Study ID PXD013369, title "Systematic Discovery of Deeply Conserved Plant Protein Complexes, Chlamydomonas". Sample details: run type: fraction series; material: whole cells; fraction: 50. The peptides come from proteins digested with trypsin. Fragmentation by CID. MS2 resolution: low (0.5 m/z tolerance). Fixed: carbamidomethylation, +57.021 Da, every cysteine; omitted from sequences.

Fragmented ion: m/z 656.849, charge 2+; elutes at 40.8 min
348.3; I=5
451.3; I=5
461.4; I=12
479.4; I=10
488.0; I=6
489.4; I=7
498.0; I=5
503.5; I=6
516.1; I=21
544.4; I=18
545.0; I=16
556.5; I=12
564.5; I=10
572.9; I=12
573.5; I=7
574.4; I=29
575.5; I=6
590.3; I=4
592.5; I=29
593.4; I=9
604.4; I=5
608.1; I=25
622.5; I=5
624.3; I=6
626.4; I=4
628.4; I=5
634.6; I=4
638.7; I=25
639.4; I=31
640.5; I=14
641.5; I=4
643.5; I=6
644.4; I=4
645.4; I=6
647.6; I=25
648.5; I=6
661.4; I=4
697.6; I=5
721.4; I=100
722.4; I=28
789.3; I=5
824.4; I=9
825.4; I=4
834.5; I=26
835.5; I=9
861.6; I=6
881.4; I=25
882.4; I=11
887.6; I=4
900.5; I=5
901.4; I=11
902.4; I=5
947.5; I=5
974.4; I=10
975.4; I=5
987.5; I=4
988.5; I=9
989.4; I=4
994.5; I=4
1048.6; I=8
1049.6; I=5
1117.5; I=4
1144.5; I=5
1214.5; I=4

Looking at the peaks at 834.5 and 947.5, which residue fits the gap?
Gap of 113.0 observed, consistent with residue mass 113.1 for leucine or isoleucine (L/I).

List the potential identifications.
YTTIIPAAYGSR
Estimated probability: 99%
Also possible: -

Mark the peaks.
* 624.3 = y6
* 721.4 = y7
* 834.5 = y8
* 947.5 = y9
* 1048.6 = y10
* 479.4 = b4
* 592.5 = b5
* 994.5 = b9
* 348.3 = b3-H2O
* 461.4 = b4-H2O
* 574.4 = b5-H2O
* 451.3 = a4
* 564.5 = a5
* 593.4 = b5 iso1
* 722.4 = y7 iso1
* 835.5 = y8 iso1
* 1049.6 = y10 iso1

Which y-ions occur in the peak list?
y6, y7, y8, y9 and y10.